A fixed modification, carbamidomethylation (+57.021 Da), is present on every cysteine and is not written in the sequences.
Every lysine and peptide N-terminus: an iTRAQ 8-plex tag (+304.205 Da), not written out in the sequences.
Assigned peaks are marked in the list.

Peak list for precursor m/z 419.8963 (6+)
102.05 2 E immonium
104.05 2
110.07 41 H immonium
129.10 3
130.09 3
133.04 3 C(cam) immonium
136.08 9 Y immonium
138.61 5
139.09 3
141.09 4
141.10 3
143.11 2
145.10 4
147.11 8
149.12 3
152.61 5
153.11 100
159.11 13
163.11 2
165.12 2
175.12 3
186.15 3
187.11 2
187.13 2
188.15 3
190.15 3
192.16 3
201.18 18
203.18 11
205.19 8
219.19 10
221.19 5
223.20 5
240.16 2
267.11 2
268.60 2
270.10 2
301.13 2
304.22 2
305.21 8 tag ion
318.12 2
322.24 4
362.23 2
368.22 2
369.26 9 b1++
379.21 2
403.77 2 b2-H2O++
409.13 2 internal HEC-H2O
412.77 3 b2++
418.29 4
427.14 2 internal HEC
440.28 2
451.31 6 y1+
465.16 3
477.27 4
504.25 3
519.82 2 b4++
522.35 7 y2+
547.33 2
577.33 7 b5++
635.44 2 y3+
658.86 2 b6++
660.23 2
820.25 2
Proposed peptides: {"KSVDDYHECHLAK": 0.99}
Modifications: only the fixed ones; Elemental formula: C89[13C]21H176N29[15N]3O32S; Calculated monoisotopic mass: 2513.3465 Da; Cleavages seen: 8 of 12; Neutral mass: 2513.334 Da; Order not shown by the fragments: V3-D4, H7-H10

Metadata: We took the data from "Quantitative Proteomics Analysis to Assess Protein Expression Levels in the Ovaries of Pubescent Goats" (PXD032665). Taxon: Capra hircus. Recorded for this sample: strain: Anhui white goat; material: ovary; itraq mix: prepubertal and pubertal ovaries. Enzymatic digestion was performed using trypsin. Tandem mass spectra were obtained on Q Exactive HF.